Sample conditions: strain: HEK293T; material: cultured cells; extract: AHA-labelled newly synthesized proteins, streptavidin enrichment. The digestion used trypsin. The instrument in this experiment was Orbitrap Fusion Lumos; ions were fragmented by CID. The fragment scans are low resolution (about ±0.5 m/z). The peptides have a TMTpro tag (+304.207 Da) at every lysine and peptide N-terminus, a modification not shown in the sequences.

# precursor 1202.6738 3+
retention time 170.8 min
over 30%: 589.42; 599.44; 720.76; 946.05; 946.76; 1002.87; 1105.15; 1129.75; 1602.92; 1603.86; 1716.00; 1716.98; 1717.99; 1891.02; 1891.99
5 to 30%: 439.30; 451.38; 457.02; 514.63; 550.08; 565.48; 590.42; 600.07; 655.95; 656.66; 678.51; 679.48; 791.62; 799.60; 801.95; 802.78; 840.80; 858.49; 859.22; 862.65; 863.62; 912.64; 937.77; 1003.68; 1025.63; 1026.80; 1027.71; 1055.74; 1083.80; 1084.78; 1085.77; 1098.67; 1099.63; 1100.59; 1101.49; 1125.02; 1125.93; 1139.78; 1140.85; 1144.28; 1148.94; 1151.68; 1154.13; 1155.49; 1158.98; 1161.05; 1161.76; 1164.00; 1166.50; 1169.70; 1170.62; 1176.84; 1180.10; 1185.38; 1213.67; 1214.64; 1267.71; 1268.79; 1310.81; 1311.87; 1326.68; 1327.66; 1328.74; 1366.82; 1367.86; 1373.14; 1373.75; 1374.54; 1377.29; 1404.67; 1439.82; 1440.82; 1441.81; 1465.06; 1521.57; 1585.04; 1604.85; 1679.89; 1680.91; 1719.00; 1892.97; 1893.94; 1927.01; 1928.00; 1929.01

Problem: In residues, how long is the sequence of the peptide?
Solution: Peptide length = 27 residues.

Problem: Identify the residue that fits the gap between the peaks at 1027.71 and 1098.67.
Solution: The gap amounts to 70.96; the matching residue is alanine (A) at residue mass 71.04.

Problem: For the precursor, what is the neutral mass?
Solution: From (m/z − 1.00728) × 3 we get 3605.000 Da.

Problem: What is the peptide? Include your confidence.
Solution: GVQPLLDAVLEYLPNPSEVQNYAILNK
Conf.: 0.99
Lower-ranked matches: none

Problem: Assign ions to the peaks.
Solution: 451.38 [y1], 550.08 [b8^2+], 565.48 [y2], 589.42 [b3], 590.42 [b3 M+1], 599.44 [b9^2+], 655.95 [b10^2+], 678.51 [y3], 679.48 [y3 M+1], 791.62 [y4], 799.60 [b5], 801.95 [b12^2+], 858.49 [b13^2+], 862.65 [y5], 863.62 [y5 M+1], 912.64 [b6], 946.05 [y14^2+], 1002.87 [y15^2+], 1025.63 [y6], 1027.71 [b7], 1098.67 [b8], 1139.78 [y7], 1148.94 [y17^2+], 1169.70 [a9], 1170.62 [b19^2+], 1267.71 [y8], 1268.79 [y8 M+1], 1310.81 [b10], 1311.87 [b10 M+1], 1366.82 [y9], 1367.86 [y9 M+1], 1373.14 [b22^2+], 1439.82 [b11], 1465.06 [b24^2+], 1521.57 [b25^2+], 1602.92 [b12], 1603.86 [b12 M+1], 1679.89 [y12], 1716.00 [b13], 1891.02 [y14], 1891.99 [y14 M+1], 1927.01 [b15], 1928.00 [b15 M+1]

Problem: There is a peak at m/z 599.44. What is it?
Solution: m/z 599.44 = b9^2+; the first 9 residues (GVQPLLDAV), charge 2+.

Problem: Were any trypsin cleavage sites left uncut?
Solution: Count: 0.